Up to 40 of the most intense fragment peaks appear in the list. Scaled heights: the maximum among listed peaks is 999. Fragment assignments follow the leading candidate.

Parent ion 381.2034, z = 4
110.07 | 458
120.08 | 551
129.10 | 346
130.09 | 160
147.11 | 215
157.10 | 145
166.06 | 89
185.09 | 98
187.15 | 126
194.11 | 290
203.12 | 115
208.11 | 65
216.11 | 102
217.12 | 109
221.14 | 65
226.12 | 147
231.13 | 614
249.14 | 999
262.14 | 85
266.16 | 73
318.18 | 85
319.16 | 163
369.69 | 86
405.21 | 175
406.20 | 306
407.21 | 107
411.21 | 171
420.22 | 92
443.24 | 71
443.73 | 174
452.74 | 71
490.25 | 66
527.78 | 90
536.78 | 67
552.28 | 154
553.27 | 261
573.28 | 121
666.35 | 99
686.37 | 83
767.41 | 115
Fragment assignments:
mz,ion
147.11,y1
262.14,y2
319.16,y3
406.20,y4
553.27,y5
666.35,y6
767.41,y7
452.74,y8²⁺
536.78,y10²⁺
266.16,b2
129.10,y1-H2O
130.09,y1-NH3
443.73,y8-H2O²⁺
527.78,y10-H2O²⁺
249.14,b2-NH3
217.12,b4-NH3²⁺
369.69,b7-NH3²⁺
420.22,b8-NH3²⁺
157.10,PS-CO internal
185.09,PS internal
407.21,PAHT internal
490.25,PSPAH internal
110.07,imm H
120.08,imm F
Proposed sequence: KHPSPAHTLFSGN[Deamidated]K, 99%
Molecular formula: C68H104N20O20
Monoisotopic mass: 1520.7736 Da
Precursor mass error: +7.2 ppm
Matched intensity: 67%
Backbone bonds with an ion: 10 of 13
Source protein: Protein N-terminal asparagine amidohydrolase (NTAN1, Q96AB6)
Residues: 277-290
Neutral mass: 1520.784 Da
Stretches of unproven order: K1-H2, P3-S4, P5-A6

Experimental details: The sample was sourced from Homo sapiens. The protein sample was treated with trypsin for digestion. Acquired with HCD fragmentation.